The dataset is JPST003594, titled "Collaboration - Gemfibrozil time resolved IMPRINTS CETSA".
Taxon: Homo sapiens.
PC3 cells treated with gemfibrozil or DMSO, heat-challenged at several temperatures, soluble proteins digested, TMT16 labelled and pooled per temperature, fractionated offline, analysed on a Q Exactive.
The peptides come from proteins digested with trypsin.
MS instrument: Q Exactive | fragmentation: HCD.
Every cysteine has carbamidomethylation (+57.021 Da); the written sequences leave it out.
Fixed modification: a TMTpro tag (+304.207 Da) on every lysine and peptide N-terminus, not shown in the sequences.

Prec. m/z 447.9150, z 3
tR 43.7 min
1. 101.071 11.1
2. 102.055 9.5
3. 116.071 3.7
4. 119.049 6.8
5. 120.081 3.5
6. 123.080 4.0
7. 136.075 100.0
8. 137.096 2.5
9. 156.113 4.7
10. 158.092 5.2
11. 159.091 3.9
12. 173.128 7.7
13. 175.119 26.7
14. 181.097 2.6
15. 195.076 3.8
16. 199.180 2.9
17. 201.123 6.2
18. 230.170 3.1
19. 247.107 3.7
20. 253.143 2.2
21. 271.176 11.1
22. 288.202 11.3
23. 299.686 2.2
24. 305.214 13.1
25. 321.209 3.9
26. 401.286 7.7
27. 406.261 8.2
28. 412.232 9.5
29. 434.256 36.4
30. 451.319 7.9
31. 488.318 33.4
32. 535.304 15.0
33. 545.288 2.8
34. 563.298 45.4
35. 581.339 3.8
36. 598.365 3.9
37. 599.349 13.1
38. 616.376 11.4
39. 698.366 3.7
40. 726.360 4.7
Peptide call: EEYQSLIR [high, 99%]
Modified residues: only the fixed ones
Chemical formula: C53[13C]7H97N13[15N]2O19
Monoisotopic mass: 1340.7261 Da
Precursor error: -2.2 ppm
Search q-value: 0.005
Measured neutral mass: 1340.723 Da
Fragment ions: 101.07 imm Q, 102.06 imm E, 136.08 imm Y, 158.09 y1-NH3, 173.13 internal SL-CO, 175.12 y1, 201.12 internal SL, 271.18 y2-NH3, 288.20 y2, 299.69 y5-H2O 2+, 305.21 cleaved tag, 401.29 y3, 406.26 a1, 434.26 b1, 488.32 y4, 535.30 a2, 545.29 b2-H2O, 563.30 b2, 598.37 y5-H2O, 599.35 y5-NH3, 616.38 y5, 698.37 a3, 726.36 b3